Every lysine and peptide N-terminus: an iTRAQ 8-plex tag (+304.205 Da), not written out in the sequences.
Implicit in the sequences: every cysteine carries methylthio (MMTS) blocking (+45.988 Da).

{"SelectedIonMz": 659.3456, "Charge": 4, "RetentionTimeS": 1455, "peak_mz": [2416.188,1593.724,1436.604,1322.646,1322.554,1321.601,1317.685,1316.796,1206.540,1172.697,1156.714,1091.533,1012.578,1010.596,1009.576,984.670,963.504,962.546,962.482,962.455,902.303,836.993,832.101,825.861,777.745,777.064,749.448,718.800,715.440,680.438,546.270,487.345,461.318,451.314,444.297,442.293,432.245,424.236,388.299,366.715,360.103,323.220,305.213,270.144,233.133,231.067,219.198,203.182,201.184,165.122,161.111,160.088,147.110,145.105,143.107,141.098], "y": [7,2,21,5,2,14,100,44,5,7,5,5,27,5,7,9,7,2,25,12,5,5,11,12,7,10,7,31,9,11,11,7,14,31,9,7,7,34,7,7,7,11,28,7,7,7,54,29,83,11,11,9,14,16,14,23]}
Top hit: RAAEDDEDDDVDTKK (0.99)
Mods: only the fixed ones
Monoisotopic mass: 2633.3548 Da
Mass error: -0.6 ppm
Bonds covered: 10 of 14
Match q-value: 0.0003
Source protein: Prothymosin alpha (PTMA, P06454)
Location: 90-104
Measured neutral mass: 2633.353 Da
Peak assignments:
1317.685,precursor++
424.236,b5++
718.800,b10++
451.314,y1
305.213,intact tag
962.482,b6
1436.604,b10
1321.601,b9
461.318,b1
825.861,b12++
546.270,b7++
984.670,y3
360.103,internal-EDD
366.715,b4++
1206.540,b8
1091.533,b7

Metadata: The sample was prepared from Homo sapiens. Conditions of this sample: strain: Calu-3; material: cells. The proteins had been digested by trypsin. MS instrument: TripleTOF 5600.